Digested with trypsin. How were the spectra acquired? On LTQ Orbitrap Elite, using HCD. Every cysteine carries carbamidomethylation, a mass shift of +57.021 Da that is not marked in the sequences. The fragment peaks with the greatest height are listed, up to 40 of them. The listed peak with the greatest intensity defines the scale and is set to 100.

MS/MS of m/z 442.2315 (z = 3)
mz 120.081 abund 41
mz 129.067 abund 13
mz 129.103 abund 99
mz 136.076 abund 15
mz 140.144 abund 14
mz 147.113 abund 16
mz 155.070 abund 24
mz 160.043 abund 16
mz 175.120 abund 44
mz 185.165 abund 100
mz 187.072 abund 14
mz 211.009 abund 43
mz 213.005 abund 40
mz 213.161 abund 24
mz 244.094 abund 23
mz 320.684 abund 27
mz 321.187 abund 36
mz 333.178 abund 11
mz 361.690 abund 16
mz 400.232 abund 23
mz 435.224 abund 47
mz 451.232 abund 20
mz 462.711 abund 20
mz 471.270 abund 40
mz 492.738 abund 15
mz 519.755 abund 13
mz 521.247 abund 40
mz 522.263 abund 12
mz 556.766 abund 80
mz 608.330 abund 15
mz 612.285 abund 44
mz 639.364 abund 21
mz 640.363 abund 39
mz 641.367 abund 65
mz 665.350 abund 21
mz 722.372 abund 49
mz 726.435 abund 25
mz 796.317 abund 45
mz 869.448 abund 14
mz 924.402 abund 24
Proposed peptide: VIAGDFGGHAGPAR
ID confidence: firm
Formula: C58H89N19O17 | Share of listed intensity explained: 48% | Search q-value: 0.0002 | Observed mass: 1323.673 Da | Order not shown by the fragments: V1-I2, G11-A13
What each peak is:
ion	m/z
y1	175.12
y4	400.23
y5	471.27
y6	608.33
y7	665.35
y7(2+)	333.18
y8	722.37
y8(2+)	361.69
y9	869.45
y9(2+)	435.22
y10(2+)	492.74
y11(2+)	521.25
y12(2+)	556.77
b2	213.16
a2	185.17
internal AG	129.07
internal AGD	244.09
immonium F	120.08